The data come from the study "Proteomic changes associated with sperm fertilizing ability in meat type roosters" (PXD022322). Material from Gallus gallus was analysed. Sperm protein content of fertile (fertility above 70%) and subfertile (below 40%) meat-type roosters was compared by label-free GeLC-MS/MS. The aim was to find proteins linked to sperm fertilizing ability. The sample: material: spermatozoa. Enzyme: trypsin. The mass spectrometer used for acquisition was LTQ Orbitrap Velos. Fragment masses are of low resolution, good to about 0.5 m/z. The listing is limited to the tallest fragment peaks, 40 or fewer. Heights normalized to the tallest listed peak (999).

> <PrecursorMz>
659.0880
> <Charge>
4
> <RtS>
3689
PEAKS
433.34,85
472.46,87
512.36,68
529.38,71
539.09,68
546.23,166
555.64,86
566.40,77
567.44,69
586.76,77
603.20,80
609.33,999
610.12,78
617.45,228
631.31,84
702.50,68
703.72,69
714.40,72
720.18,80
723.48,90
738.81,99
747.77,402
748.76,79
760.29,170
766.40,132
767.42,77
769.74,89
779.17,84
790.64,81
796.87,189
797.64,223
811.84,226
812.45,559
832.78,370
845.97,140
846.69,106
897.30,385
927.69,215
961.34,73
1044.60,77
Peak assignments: 433.34 -> y4; 546.23 -> y5 +L; 617.45 -> y6 +A; 472.46 -> y8(2+) +YY; 747.77 -> y13(2+); 796.87 -> y14(2+) +V; 832.78 -> y15(2+) +A; 555.64 -> y15(3+); 897.30 -> y16(2+) +E; 961.34 -> y17(2+) +Q; 766.40 -> y20(3+) +EVF; 811.84 -> y21(3+) +H; 566.40 -> b5; 845.97 -> b15(2+); 927.69 -> b16(2+) +Y; 1044.60 -> b18(2+) +YA; 529.38 -> y5-NH3; 760.29 -> b13(2+) or y20-H2O(3+)
First choice: TVHEVFQEAVSKYGDYYALASKK - 99%
Modifications: none
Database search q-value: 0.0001